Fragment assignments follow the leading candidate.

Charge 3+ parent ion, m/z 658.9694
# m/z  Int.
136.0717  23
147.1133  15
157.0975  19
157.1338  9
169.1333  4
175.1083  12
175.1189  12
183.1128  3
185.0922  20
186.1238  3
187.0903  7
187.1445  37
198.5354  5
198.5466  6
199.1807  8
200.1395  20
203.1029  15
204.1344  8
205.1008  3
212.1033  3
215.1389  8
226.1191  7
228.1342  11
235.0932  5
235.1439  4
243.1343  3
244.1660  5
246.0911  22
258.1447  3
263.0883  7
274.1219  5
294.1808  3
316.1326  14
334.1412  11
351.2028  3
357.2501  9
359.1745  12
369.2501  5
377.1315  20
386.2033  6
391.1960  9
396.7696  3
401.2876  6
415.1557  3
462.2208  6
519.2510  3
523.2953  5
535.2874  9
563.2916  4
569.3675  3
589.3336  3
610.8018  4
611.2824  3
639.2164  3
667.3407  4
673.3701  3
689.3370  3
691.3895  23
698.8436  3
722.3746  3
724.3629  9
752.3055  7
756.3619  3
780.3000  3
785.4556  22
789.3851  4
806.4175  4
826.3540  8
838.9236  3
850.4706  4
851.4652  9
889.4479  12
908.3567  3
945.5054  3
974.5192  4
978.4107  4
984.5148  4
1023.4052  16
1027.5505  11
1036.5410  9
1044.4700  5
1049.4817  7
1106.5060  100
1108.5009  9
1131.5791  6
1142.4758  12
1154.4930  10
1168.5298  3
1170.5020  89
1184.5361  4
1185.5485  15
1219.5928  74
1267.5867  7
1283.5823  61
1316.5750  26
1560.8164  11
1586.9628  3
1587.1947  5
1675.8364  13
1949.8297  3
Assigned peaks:
y1 +K	147.1133
y2 +G	204.1344
y3 +F	351.2028
y5 +PS	535.2874
y6 +R	691.3895
y7 +D	806.4175
y10 +GC(cam)M(ox)	1170.5020
y11 +I	1283.5823
y12(2+) +I	698.8436
b2 +TT	203.1029
b3 +M	334.1412
y2-H2O	186.1238
y7-NH3	789.3851
y8-CH4SO	889.4479
y9-CH4SO	1049.4817
y10-CH4SO	1106.5060
y11-CH4SO	1219.5928
b2-H2O	185.0922
b3-H2O	316.1326
a2	175.1083
MNI internal	359.1745
MMN internal	377.1315
Proposed sequence: TTMMNIIGC(cam)M(ox)DRPSFGK
Reliability: very high
Mods: carbamidomethylation on C9 and oxidation on M10
Molecular formula: C81H135N23O26S4
Calculated mass: 1973.8831 Da
Mass error: +1.6 ppm
Bond coverage: 11 of 16
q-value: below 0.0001
Neutral mass: 1973.886 Da
Order not fixed by the main ion series: M4-N5, G8-M10, P13-S14

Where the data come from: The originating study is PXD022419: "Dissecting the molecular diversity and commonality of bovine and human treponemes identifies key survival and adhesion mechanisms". Sample conditions: organism: Treponema phagedenis; material: cell pellet. Enzyme: trypsin. Measurements were performed with Q Exactive as the instrument.